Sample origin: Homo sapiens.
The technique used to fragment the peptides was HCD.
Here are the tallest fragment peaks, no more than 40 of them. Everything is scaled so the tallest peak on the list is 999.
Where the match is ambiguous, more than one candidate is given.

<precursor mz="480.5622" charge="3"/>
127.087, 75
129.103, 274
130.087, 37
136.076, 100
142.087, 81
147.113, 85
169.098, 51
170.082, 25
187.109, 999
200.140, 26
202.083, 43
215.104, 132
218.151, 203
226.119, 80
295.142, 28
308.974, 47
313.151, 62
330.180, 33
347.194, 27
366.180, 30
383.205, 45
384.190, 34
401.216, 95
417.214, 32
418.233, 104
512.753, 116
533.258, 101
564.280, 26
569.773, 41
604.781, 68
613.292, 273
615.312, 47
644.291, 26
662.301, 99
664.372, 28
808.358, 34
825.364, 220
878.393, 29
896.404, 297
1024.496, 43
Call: DVSNKAYEDAEAK 99%
PTMs: none
Mass error: +5.0 ppm
Marked peaks: y_1-18 = 129.103; y_1-17 = 130.087; imm(Y) = 136.076; y_1 = 147.113; a_2 = 187.109; y_2-18 = 200.140; internal-SN = 202.083; b_2 = 215.104; y_2 = 218.151; internal-SNK = 330.180; y_3 = 347.194; internal-SNKA = 401.216; y_4 = 418.233; y_9(2+) = 512.753; y_5 = 533.258; y_10(2+) = 569.773; y_11-17(2+) = 604.781; y_11(2+) = 613.292; b_6 = 615.312; y_6-18 = 644.291; y_6 = 662.301; y_7 = 825.364; y_8-18 = 878.393; y_8 = 896.404; y_9 = 1024.496